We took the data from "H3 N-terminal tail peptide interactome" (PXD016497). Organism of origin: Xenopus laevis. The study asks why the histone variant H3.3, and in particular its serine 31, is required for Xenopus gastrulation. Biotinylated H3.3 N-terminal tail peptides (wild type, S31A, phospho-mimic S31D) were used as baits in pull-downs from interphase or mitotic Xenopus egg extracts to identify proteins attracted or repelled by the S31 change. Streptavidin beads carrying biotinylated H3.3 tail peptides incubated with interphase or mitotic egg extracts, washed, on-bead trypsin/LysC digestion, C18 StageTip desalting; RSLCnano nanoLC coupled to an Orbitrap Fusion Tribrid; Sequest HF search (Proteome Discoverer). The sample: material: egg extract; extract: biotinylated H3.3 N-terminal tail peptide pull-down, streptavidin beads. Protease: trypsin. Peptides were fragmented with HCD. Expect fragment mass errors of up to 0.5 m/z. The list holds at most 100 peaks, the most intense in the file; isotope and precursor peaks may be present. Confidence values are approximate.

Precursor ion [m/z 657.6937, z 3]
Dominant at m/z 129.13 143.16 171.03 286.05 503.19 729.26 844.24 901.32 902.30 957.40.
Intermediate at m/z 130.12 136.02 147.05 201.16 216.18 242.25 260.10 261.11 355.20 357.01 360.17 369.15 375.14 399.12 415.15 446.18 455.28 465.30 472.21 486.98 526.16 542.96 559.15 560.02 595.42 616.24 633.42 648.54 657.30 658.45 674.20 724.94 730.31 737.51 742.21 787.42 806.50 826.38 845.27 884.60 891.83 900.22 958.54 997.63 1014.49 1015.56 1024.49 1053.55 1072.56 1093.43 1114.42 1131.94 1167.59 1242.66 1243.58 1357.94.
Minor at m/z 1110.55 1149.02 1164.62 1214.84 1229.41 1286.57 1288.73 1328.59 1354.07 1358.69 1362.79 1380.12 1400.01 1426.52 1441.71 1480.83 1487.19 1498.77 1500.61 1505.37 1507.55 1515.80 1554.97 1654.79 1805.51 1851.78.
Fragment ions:
y1+ 147.05
y2+ 260.10
y3+ 375.14
y4+ 503.19
y5+ 616.24
y8+ 901.32
y9+ 1014.49
y14++ 787.42
b2+ 171.03
b3+ 286.05
b4+ 399.12
b7+ 729.26
b8+ 844.24
b9+ 957.40
y1-H2O+ 129.13
b10-NH3+ 1053.55
a2+ 143.16
y7-H2O+ or b8-H2O+ 826.38
y11+ or b12+ 1242.66
b7+ iso1 730.31
b8+ iso1 845.27
y8+ iso1 902.30
b9+ iso1 958.54
y9+ iso1 1015.56
Shortlist:
* AVDLSKDDLLGDLLQDLK 99%
Modified residues: none; Molecular formula: C86H147N21O31; Monoisotopic mass: 1970.0572 Da; Precursor error: +1.1 ppm; Bonds covered: 12 of 17; Observed mass: 1970.059 Da; Residues the ladder does not order: A1-V2, S5-D7, G11-L13